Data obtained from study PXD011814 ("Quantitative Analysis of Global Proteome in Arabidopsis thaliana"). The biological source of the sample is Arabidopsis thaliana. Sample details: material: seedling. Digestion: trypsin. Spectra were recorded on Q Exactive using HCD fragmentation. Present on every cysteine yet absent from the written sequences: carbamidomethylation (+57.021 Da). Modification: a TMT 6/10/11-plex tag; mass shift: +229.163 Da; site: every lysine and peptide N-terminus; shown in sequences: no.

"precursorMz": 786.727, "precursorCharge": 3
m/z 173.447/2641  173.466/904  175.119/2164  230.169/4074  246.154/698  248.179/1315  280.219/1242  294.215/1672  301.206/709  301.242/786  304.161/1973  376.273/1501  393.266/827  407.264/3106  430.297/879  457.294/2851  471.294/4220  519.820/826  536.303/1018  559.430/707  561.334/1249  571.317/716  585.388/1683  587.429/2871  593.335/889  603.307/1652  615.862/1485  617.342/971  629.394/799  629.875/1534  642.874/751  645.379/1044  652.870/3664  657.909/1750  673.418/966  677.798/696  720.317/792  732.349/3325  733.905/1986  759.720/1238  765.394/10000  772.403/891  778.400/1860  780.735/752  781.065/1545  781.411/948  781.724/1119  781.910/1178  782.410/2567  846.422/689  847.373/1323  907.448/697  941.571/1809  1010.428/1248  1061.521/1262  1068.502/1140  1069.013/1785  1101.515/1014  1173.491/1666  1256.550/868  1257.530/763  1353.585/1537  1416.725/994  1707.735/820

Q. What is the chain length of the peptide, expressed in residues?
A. Residues: 15.

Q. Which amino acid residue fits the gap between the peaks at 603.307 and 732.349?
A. The separation is 129.042, consistent with glutamate (E) at residue mass 129.043.

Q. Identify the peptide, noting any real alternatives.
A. KPEQPM(ox)YYDEGLEER
Conf.: secure
Alternative assignments: none close

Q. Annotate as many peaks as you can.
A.
- 175.119: y1
- 230.169: whole tag
- 294.215: b1^2
- 304.161: y2
- 407.264: b3^2
- 471.294: b4^2
- 519.820: b5^2
- 559.430: a1
- 587.429: b1
- 593.335: b6^2
- 603.307: y5
- 732.349: y6
- 765.394: p-64^3
- 780.735: p-18^3
- 781.065: p-17^3
- 847.373: y7
- 941.571: b4
- 1010.428: y8
- 1173.491: y9
- 1353.585: y11-64
- 1707.735: y14-64

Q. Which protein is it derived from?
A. Low-density receptor-like protein (At3g02900, F4IYH7), residues 104 to 118 (not unique: other genes encoding it, 1).

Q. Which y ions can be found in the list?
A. y1, y2, y5, y6, y7, y8 and y9.

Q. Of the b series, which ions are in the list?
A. b1, b3, b4, b5 and b6.